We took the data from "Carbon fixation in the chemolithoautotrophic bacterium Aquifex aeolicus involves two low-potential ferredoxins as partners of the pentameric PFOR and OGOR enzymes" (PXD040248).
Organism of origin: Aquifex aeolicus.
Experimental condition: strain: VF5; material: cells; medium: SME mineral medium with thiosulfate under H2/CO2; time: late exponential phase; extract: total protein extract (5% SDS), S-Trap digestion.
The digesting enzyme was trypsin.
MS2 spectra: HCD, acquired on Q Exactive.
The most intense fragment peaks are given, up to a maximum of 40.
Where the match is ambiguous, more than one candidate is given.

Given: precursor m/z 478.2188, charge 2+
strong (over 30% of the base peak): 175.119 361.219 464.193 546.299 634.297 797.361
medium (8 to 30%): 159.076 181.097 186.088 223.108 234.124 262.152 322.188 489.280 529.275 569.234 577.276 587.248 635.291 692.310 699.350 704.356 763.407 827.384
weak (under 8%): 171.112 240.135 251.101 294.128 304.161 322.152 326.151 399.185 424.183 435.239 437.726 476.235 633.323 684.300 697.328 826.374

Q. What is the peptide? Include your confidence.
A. GTYGIC[+57.0215]ER
Assignment confidence: 99%

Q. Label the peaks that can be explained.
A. 159.08 is b2, 175.12 is y1, 304.16 is y2, 399.19 is y6²⁺, 464.19 is y3, 577.28 is y4, 634.30 is y5, 797.36 is y6

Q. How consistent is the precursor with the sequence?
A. Expected m/z 478.2187; deviation +0.1 ppm.

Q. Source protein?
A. Uncharacterized protein aq_250 (aq_250, O66611), residues 81 to 88.